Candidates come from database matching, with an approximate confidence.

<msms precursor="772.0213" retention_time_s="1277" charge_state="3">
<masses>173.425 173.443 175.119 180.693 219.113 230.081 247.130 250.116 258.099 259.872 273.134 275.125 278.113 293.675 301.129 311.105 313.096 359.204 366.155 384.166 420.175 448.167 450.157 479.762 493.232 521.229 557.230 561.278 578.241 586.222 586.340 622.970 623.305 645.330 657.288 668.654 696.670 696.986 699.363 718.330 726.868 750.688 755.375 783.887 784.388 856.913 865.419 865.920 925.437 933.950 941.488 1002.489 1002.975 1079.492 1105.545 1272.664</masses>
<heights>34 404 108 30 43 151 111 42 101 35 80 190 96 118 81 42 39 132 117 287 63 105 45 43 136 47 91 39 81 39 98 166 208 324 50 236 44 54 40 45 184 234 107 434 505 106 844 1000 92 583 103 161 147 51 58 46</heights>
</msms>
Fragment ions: 175.119 y(1)+ | 293.675 y(5)++ | 311.105 b(2)+ | 359.204 y(3)+ | 384.166 b(3)-CH4SO+ | 420.175 a(3)+ | 448.167 b(3)+ | 479.762 y(9)++ | 521.229 b(4)-CH4SO+ | 586.340 y(5)+ | 622.970 y(16)+++ | 623.305 y(16)+++ isotope | 668.654 y(17)+++ | 726.868 y(13)++ | 750.688 p-CH4SO+++ | 755.375 y(7)-NH3+ | 783.887 y(14)++ | 784.388 y(14)++ isotope | 856.913 y(15)-NH3++ | 865.419 y(15)++ | 865.920 y(15)++ isotope | 925.437 y(16)-NH3++ | 933.950 y(16)++ | 941.488 y(9)-NH3+ | 1002.489 y(17)++
Leading candidate: YM[+15.9949]HHYNFP[+15.9949]AYSVGEARPSR 40%
Neutral mass: 2313.042 Da

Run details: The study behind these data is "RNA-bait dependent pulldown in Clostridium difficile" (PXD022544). Sample species: Clostridioides difficile 630. RNA-binding proteins of Clostridium difficile strain 630 were captured from cell lysate with biotinylated bait RNAs on streptavidin beads and identified by mass spectrometry. Digestion protease: trypsin. Instrument: Orbitrap Fusion; fragmentation: HCD.